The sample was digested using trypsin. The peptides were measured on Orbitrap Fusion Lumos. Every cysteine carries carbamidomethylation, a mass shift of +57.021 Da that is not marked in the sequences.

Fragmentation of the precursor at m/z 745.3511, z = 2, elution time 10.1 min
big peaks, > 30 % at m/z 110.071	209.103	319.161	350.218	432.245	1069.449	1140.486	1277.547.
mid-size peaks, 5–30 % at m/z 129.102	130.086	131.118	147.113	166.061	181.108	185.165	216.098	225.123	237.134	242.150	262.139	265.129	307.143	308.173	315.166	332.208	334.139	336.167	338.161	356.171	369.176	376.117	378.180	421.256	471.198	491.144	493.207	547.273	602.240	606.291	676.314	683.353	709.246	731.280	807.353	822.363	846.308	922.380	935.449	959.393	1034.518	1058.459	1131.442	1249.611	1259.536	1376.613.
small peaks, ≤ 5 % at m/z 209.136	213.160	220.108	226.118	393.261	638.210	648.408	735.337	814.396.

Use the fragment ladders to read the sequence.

Given a precursor m/z of 745.3511 and a charge of 2+, the neutral mass equals 1488.688 Da.

y series, reading in from the C-terminus, initial value water plus a proton (19.018):
y1 147.113: +128.095 = K
y2 262.139: +115.026 = D
y3 319.161: +57.022 = G
y4 432.245: +113.084 = L/I
y5 547.273: +115.028 = D
y6 676.314: +129.041 = E
y7 807.353: +131.039 = M
y8 922.380: +115.027 = D
y9 1069.449: +147.069 = F
y10 1140.486: +71.037 = A
y11 1277.547: +137.061 = H
y12 1376.613: +99.066 = V
Final y -> MH+: 113.08 = L/I

b series from the N-terminal end, starting value H+ (1.007):
b2 213.160: +212.153 = a gap that may be L/I + V (this step gives no order)
b3 350.218: +137.058 = H
b4 421.256: +71.038 = A
b6 683.353: +262.097 = a gap that may be D + F, or M + M (this step gives no order)
b7 814.396: +131.043 = M
b9 1058.459: +244.063 = a gap that may be D + E (this step gives no order)

The matched peptide reads IVHAFDMEDLGDK and has a calculated mass of 1488.692 Da. The ladders do not distinguish L from I.

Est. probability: 99%
Explained peaks:
1277.55 y11+
110.07 H immonium
1140.49 y10+
350.22 b3+
1069.45 y9+
432.25 y4+
209.10 internal HA
319.16 y3+
807.35 y7+
922.38 y8+
147.11 y1+
547.27 y5+
181.11 internal HA-CO
185.17 a2+
129.10 y1-H2O+
421.26 b4+
262.14 y2+
471.20 internal HAFD
237.13 internal VH
1259.54 y11-H2O+
332.21 b3-H2O+
1058.46 b9+
130.09 y1-NH3+
376.12 internal DME
676.31 y6+
334.14 internal AFD
308.17 internal VHA
491.14 internal DMED
356.17 internal HAF
1376.61 y12+
683.35 b6+
213.16 b2+
393.26 a4+
814.40 b7+